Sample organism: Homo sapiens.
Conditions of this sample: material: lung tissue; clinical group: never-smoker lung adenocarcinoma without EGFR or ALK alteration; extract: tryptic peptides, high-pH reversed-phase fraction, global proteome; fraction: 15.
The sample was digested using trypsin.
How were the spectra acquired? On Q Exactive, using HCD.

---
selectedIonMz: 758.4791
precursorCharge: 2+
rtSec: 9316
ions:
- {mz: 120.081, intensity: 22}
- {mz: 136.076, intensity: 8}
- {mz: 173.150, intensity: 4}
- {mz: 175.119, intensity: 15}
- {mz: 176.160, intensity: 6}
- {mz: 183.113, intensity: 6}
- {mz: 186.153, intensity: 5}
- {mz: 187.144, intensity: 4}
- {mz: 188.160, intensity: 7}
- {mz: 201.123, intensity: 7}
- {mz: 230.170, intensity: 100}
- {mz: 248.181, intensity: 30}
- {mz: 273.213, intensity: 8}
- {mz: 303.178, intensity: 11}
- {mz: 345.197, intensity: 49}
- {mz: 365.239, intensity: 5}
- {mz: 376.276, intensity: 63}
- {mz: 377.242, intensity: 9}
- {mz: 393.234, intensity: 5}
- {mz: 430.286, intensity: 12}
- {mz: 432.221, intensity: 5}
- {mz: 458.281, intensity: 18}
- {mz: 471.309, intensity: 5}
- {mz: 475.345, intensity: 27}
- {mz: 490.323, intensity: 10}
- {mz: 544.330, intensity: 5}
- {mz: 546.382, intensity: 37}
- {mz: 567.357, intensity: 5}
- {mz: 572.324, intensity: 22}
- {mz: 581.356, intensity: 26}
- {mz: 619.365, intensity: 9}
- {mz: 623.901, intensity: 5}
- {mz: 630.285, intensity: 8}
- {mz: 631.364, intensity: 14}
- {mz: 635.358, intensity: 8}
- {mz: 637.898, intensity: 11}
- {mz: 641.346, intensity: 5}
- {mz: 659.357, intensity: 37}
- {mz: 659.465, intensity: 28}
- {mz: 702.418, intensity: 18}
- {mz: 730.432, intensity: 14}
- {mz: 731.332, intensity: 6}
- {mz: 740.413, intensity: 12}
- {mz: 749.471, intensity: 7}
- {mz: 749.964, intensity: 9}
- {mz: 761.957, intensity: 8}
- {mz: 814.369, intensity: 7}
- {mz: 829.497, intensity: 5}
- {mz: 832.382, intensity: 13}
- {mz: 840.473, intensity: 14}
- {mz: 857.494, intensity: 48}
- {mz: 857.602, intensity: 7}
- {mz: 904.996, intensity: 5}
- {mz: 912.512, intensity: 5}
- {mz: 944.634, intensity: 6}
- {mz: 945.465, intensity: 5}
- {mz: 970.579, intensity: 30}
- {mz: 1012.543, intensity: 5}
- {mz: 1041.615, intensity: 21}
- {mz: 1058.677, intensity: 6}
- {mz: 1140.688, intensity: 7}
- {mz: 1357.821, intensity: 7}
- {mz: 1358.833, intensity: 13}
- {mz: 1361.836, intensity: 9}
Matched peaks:
  230.170 cleaved tag
  345.197 b1
  376.276 y1
  430.286 a2
  458.281 b2
  475.345 y2
  544.330 a3
  546.382 y3
  572.324 b3
  631.364 a4
  641.346 b4-H2O
  659.357 b4
  659.465 y4
  740.413 b5-H2O
  749.471 precursor-H2O(2+)
  749.964 precursor-NH3(2+)
  829.497 a6
  840.473 b6-NH3
  857.494 b6
  857.602 y6
  944.634 y7
  970.579 b7
  1041.615 b8
  1058.677 y8
  1140.688 b9
Proposed peptides:
1. [+229.1629]-DLNSVVIAVK[+229.1629] (prob. 99%)
Modified residues: a TMT 6/10/11-plex tag on the N-terminus and a TMT 6/10/11-plex tag on K10
Backbone bonds with an ion: 8 of 9
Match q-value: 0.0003
Source protein: Phosphofurin acidic cluster sorting protein 1 (PACS1, Q6VY07)
Location: 137-146
Measured neutral mass: 1514.944 Da
Residues whose order the peaks leave open: none